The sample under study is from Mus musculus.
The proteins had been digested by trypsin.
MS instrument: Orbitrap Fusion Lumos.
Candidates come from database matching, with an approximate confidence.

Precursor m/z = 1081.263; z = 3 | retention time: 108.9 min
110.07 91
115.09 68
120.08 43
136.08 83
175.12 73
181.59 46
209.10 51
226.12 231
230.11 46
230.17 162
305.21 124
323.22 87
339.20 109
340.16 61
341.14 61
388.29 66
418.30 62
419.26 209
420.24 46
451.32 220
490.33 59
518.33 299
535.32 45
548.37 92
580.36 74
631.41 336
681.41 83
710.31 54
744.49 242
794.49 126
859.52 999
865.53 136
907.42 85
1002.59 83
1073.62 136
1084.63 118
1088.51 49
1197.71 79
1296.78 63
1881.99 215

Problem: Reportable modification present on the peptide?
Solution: Modified: yes (a TMTpro tag on the N-terminus, oxidation on M17 and a TMTpro tag on K26).

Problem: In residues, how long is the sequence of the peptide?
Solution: Peptide length = 26 residues.

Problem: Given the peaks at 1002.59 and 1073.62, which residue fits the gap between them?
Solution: The gap equals 71.03 and corresponds to alanine (A), which has a residue mass of 71.04.

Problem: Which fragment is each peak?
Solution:
110.07	imm H
209.10	int(AH)
226.12	int(PQ)
305.21	intact tag
339.20	int(PQL)
340.16	int(PGGGA)
341.14	int(DPQ)
419.26	b1
451.32	y1
490.33	a2
518.33	b2
535.32	int(PQLVP)
580.36	y2
631.41	b3
681.41	y3
744.49	b4
794.49	y4
859.52	b5
865.53	y5
1002.59	y6
1073.62	y7
1084.63	b7
1197.71	b8
1296.78	b9
1881.99	y17-CH4SO

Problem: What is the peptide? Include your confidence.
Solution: [TMTpro]-NVLLDPQLVPGGGASEM[Oxidation]AVAHALTEK[TMTpro], 0.98

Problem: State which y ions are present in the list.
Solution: y1, y2, y3, y4, y5, y6 and y7.

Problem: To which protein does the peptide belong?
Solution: T-complex protein 1 subunit gamma (Cct3, P80318), residues 400 to 425.

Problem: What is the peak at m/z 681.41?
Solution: m/z 681.41 is labelled y3, which refers to the last 3 residues (TEK), charge 1+.